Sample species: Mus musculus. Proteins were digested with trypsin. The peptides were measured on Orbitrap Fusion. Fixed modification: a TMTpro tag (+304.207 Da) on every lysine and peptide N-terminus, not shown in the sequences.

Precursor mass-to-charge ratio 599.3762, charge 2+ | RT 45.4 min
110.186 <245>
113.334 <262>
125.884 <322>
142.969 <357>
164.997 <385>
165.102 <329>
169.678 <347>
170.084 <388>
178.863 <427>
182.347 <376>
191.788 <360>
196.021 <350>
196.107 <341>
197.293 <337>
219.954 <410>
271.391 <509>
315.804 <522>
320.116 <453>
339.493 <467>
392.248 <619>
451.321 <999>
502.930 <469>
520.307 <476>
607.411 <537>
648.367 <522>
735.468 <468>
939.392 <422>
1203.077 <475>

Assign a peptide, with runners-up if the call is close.
SAGAGVK
Certainty: confident, 98%

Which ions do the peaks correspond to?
{"y1": 451.32, "b1": 392.25, "y3": 607.41, "b5": 648.37, "b3": 520.31, "y5": 735.47}

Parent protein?
Transforming acidic coiled-coil-containing protein 1 (Tacc1, Q6Y685), residues 516 to 522; the same sequence is also encoded elsewhere (other genes: 1).

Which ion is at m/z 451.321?
The peak at m/z 451.321 belongs to y1, i.e. the last residue (K), charge 1+.

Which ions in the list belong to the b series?
b1, b3 and b5.

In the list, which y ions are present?
y1, y3 and y5.